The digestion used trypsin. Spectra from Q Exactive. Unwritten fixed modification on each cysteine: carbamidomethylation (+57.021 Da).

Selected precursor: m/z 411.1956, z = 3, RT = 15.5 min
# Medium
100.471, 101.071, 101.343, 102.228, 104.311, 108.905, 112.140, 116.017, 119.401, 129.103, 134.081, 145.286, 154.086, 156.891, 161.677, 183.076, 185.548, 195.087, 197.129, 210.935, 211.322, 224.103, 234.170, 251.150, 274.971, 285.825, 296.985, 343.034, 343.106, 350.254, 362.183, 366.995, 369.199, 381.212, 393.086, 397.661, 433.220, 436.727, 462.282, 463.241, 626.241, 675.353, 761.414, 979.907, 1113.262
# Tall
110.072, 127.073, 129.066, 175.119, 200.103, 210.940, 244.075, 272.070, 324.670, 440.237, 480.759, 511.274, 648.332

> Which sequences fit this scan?
(-17.03)-QCAQLHAAGHR
Probability correct: 0.99

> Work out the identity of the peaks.
101.071: imm. Q; 110.072: imm. H; 129.066: internal AG; 175.119: y1+; 195.087: internal GH; 200.103: internal AQ; 244.075: a2+; 251.150: internal LH; 272.070: b2+; 324.670: y6++; 343.106: b3+; 369.199: y3+; 381.212: y7++; 436.727: y8-NH3++; 440.237: y4+; 480.759: y9++; 511.274: y5+; 648.332: y6+; 761.414: y7+

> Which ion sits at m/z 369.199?
The peak at m/z 369.199 is the ion y3+, which here means the last 3 residues (GHR), charge 1+.

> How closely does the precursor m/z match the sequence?
The mass error is -2.2 ppm, as the calculated m/z is 411.1965.